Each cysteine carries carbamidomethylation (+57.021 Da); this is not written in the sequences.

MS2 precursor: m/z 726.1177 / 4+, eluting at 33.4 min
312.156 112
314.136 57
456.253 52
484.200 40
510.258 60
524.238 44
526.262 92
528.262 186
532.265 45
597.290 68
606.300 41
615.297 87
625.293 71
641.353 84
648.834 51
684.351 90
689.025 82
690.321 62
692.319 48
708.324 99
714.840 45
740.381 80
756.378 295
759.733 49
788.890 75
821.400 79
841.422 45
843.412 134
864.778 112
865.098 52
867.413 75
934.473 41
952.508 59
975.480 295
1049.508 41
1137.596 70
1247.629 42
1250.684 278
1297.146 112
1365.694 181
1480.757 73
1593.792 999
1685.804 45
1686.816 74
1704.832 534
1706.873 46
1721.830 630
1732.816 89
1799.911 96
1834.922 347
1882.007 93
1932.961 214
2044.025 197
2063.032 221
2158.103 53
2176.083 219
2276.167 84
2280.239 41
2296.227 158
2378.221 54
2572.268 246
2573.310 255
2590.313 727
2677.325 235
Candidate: [Glu->pyro-Glu]-EISPDTTLLDLQNNDISELRKDDFK
How sure: low, 60%
Runners-up: something unlisted - low, 40%
Neutral mass: 2900.442 Da
Fragment ions: b3 at 312.156; int(PDT) at 314.136; b5 at 524.238; a6 at 597.290; b6 at 625.293; int(PDTTLL) at 641.353; b7-H2O at 708.324; y12^2 at 740.381; y19^3 at 759.733; y13-NH3^2 at 788.890; b8-H2O at 821.400; b9-H2O at 934.473; b9 at 952.508; y16^2 at 975.480; b10-H2O at 1049.508; y9 at 1137.596; y10 at 1250.684; y11 at 1365.694; y13 at 1593.792; y14-NH3 at 1704.832; y14 at 1721.830; y15 at 1834.922; y16-NH3 at 1932.961; y17 at 2063.032; y18-H2O at 2158.103; y18 at 2176.083; b21 at 2378.221; y22-H2O at 2572.268; y22-NH3 at 2573.310; y22 at 2590.313; y23 at 2677.325

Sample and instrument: Sample origin: Homo sapiens. Proteins were subjected to digestion with trypsin. The instrument was maXis.